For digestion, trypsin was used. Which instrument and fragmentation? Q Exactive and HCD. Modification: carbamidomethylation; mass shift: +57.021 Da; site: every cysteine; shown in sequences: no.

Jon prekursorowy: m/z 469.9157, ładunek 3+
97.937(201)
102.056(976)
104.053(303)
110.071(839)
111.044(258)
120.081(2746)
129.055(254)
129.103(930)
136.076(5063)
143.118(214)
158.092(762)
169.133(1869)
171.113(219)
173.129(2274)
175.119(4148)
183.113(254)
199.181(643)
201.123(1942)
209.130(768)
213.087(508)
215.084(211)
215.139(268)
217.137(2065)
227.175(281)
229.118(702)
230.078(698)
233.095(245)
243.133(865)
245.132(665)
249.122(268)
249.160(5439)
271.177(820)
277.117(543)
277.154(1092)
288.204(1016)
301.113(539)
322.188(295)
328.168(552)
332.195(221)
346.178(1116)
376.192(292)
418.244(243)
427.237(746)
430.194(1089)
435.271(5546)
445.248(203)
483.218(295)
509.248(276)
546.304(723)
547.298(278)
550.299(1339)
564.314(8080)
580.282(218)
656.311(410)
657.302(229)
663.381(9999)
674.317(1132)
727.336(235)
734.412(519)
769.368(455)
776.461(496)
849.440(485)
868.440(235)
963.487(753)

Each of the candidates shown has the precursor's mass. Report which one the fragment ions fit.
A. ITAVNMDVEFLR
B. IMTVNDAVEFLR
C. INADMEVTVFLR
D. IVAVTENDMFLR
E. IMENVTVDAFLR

Answer: B (IMTVNDAVEFLR). Series b and y, matched ions: 7 for A, 13 for B, 3 for C, 3 for D and 4 for E.

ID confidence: 99%
Peak annotations: 175.119 is y1, 288.204 is y2, 435.271 is y3, 564.314 is y4, 663.381 is y5, 332.195 is y5²⁺, 734.412 is y6, 849.440 is y7, 963.487 is y8, 245.132 is b2, 346.178 is b3, 445.248 is b4, 674.317 is b6, 158.092 is y1-NH3, 271.177 is y2-NH3, 418.244 is y3-NH3, 546.304 is y4-H2O, 328.168 is b3-H2O, 427.237 is b4-H2O, 656.311 is b6-H2O, 217.137 is a2, 143.118 is AV-CO internal, 171.113 is AV internal, 173.129 is TV-CO internal, 183.113 is TV-H2O internal, 201.123 is TV internal, 215.084 is MT-H2O internal, 229.118 is VE internal, 230.078 is ND internal, 233.095 is MT internal, 249.122 is EF-CO internal, 277.117 is EF internal, 301.113 is NDA internal, 430.194 is TVND internal, 102.056 is immonium E, 104.053 is immonium M, 120.081 is immonium F